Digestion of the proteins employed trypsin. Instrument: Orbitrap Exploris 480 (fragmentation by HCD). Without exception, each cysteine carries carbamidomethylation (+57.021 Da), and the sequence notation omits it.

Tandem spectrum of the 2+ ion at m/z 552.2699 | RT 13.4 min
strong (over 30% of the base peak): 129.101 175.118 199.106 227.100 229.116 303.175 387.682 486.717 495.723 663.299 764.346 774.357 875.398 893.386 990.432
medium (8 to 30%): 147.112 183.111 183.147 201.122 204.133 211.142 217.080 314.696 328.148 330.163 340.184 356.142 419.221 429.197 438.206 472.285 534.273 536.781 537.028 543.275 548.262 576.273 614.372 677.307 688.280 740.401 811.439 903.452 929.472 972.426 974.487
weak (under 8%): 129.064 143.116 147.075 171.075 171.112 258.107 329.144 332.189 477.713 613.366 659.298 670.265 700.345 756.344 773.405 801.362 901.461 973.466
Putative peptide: IDTPEESQGK (high, 90%)
Elemental formula: C45H74N12O20 | Calculated mass: 1102.5142 Da | Mass error: +10.0 ppm | Matched intensity: 59% | Cleavages seen: 9 of 9 | Neutral mass: 1102.525 Da | Termini: one end was not made by the enzyme | Order taken from the database: none
Peak annotations: 147.112: y1, 204.133: y2, 332.189: y3, 419.221: y4, 548.262: y5, 677.307: y6, 774.357: y7, 387.682: y7 2+, 875.398: y8, 438.206: y8 2+, 990.432: y9, 495.723: y9 2+, 229.116: b2, 330.163: b3, 129.101: y1-H2O, 659.298: y6-H2O, 756.344: y7-H2O, 429.197: y8-H2O 2+, 972.426: y9-H2O, 486.717: y9-H2O 2+, 201.122: a2, 171.112: int(TP-CO), 199.106: int(TP), 217.080: int(DT), 227.100: int(PE), 328.148: int(TPE), 356.142: int(PEE)